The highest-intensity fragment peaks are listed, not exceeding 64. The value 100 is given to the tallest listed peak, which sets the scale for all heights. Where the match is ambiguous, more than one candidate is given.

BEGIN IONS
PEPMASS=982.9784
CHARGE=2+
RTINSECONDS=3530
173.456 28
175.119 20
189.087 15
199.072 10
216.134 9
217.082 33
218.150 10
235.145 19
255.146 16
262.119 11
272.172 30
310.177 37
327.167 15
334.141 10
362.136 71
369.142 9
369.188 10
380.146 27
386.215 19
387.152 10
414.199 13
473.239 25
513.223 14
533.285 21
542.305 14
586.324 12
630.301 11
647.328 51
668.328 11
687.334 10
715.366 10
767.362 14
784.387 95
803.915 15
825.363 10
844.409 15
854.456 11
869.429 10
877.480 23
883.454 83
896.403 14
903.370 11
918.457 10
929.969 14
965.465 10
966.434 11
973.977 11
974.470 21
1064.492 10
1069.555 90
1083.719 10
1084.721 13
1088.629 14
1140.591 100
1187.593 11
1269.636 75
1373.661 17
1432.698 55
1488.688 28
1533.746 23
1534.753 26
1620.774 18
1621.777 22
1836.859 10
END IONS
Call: KSESTYEASVVHNFNPR
P(correct): 0.99
Also possible: none found
Chemical formula: C85H129N25O29
Intensity explained: 61%
Bonds covered: 14 of 16
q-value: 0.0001
From protein: Uncharacterized protein (HMPREF0397_0711, D5RBX6)
Location: 72-88
Taxon: Fusobacterium nucleatum
Neutral mass: 1963.942 Da
Fragment ions: y1+ 175.12; y2+ 272.17; y3+ 386.22; y4+ 533.29; y5+ 647.33; y6+ 784.39; y7+ 883.45; y9+ 1069.56; y10+ 1140.59; y11+ 1269.64; y13+ 1533.75; y14+ 1620.77; y16+ 1836.86; b2+ 216.13; b7+ 825.36; b8+ 896.40; y2-NH3+ 255.15; y3-NH3+ 369.19; y5-NH3+ 630.30; b3-H2O+ 327.17; b4-H2O+ 414.20; b10-H2O+ 1064.49; parent-H2O++ 973.98; parent-NH3++ 974.47; int ST 189.09; int SE-H2O 199.07; int SE 217.08; int NF 262.12; int HNFN 513.22; y13+ iso1 1534.75; y14+ iso1 1621.78

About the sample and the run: The sample material stems from Fusobacterium nucleatum subsp. nucleatum ATCC 23726. The sample: strain: ATCC 23726; material: cells; genome: NZ_CP028109.1. Digested with trypsin. The fragmentation method was HCD, and the measurements were made on Orbitrap Fusion.